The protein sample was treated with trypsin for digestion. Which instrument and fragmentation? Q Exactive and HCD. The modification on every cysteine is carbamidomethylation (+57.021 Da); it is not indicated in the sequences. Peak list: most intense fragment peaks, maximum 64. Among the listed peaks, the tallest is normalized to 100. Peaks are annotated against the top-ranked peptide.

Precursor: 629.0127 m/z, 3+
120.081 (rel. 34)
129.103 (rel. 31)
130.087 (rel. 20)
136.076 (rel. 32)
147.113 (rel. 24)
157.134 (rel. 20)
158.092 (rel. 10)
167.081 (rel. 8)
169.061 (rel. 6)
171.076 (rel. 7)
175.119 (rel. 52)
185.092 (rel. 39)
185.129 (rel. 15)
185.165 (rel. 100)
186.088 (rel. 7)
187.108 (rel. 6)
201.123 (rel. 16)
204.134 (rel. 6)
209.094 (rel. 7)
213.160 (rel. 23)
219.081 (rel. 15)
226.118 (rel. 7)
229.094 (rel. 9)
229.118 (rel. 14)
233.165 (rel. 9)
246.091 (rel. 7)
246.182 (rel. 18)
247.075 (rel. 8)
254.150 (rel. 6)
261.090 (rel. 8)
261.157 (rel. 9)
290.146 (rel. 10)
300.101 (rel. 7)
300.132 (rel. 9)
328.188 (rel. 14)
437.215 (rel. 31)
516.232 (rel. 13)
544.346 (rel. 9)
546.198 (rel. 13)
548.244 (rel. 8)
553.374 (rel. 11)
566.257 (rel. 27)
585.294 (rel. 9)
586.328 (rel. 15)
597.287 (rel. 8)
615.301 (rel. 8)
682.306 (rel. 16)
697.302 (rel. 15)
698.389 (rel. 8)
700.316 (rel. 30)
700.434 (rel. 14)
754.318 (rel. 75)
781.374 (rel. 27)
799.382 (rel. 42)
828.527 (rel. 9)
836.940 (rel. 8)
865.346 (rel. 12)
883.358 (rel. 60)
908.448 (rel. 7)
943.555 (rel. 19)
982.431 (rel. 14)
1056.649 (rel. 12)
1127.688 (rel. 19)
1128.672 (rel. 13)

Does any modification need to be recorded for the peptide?
None to report.

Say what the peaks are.
y1-H2O: 129.103
y1-NH3: 130.087
y1: 147.113
a2: 185.165
b2: 213.160
y2: 246.182
int(NNA): 300.132
b3: 328.188
y5: 544.346
y7: 700.434
y8: 828.527
y16^2: 836.940
y9: 943.555
y10: 1056.649
y11: 1127.688

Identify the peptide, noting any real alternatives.
IVDMNNAAIDKGVNALVK (near certain, 99%)

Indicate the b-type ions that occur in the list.
b2 and b3.

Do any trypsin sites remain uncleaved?
Number missed: 1, directly after K11.